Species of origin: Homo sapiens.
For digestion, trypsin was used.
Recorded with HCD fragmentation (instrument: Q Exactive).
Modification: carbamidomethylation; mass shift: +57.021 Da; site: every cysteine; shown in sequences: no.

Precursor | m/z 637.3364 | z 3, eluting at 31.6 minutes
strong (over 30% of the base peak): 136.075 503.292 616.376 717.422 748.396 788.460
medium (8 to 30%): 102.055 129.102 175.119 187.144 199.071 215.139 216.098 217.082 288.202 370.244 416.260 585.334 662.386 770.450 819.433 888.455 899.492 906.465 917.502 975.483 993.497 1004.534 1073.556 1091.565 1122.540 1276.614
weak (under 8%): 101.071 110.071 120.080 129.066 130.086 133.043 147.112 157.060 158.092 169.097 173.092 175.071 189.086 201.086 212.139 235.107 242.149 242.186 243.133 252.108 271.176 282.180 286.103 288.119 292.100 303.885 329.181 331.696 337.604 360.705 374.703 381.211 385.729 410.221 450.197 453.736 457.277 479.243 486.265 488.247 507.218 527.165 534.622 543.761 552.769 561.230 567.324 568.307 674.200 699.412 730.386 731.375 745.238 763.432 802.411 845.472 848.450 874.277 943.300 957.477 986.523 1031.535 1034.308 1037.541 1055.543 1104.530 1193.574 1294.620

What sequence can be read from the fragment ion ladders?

With m/z 637.3364 and charge 3+, the precursor has a neutral mass of 1908.987 Da.

y ladder from the C-terminus, baseline water + proton = 19.018:
y1 175.119: +156.101 = R
y2 288.202: +113.083 = L/I
y3 416.260: +128.058 = Q
y4 503.292: +87.032 = S
y5 616.376: +113.084 = L/I
y6 717.422: +101.046 = T
y7 788.460: +71.038 = A
y8 917.502: +129.042 = E
y9 1004.534: +87.032 = S
y10 1091.565: +87.031 = S
Subtracting the last y ion from MH+: 818.43 = residues not identified by this step

The b series goes from the N-terminus, and its starting value is a proton (1.007):
b2 242.186: +241.179 = a mass that would fit K + L/I
b3 370.244: +128.058 = Q
b4 457.277: +87.033 = S
b5 585.334: +128.057 = Q
b6 748.396: +163.062 = Y
b7 819.433: +71.037 = A
b8 906.465: +87.032 = S
b9 993.497: +87.032 = S
b10 1122.540: +129.043 = E
b11 1193.574: +71.034 = A
b12 1294.620: +101.046 = T

Combined: [241.179]QSQYASSEATLSQLR. These steps give only the mass of each gap. Mass does not tell L from I, so L stands for either.

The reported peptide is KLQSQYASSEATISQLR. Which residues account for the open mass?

- KL: calculated 241.179, observed 241.179
Calculated mass 1908.991 Da; observed 1908.987 Da.

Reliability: 99%
Annotated peaks: {"503.292": "y4+", "717.422": "y6+", "788.460": "y7+", "616.376": "y5+", "136.075": "imm Y", "748.396": "b6+", "585.334": "b5+", "819.433": "b7+", "102.055": "imm E", "175.119": "y1+", "917.502": "y8+", "1091.565": "y10+", "906.465": "b8+", "416.260": "y3+", "770.450": "y7-H2O+", "975.483": "b9-H2O+", "1004.534": "y9+", "1122.540": "b10+", "187.144": "internal TI-CO", "217.082": "internal SE", "993.497": "b9+", "1073.556": "y10-H2O+", "288.202": "y2+", "216.098": "internal QS", "215.139": "internal TI", "1276.614": "b12-H2O+", "199.071": "internal SE-H2O", "888.455": "b8-H2O+", "899.492": "y8-H2O+", "370.244": "b3+", "986.523": "y9-H2O+", "410.221": "b7++", "1193.574": "b11+", "486.265": "y4-NH3+", "568.307": "b5-NH3+", "271.176": "y2-NH3+", "173.092": "internal AT", "385.729": "y7-H2O++", "288.119": "internal SEA", "374.703": "b6++", "101.071": "imm Q", "453.736": "b8++", "488.247": "b9-H2O++", "1294.620": "b12+", "201.086": "internal EA", "802.411": "b7-NH3+", "157.060": "internal SS-H2O", "552.769": "b10-H2O++", "189.086": "internal SE-CO", "567.324": "b5-H2O+", "1104.530": "b10-H2O+", "450.197": "internal SQYA", "731.375": "b6-NH3+", "242.186": "b2+", "699.412": "y6-H2O+", "457.277": "b4+", "507.218": "internal QSQY", "730.386": "b6-H2O+", "158.092": "y1-NH3+", "329.181": "internal LQS", "242.149": "internal LQ", "235.107": "internal YA", "175.071": "internal SS"}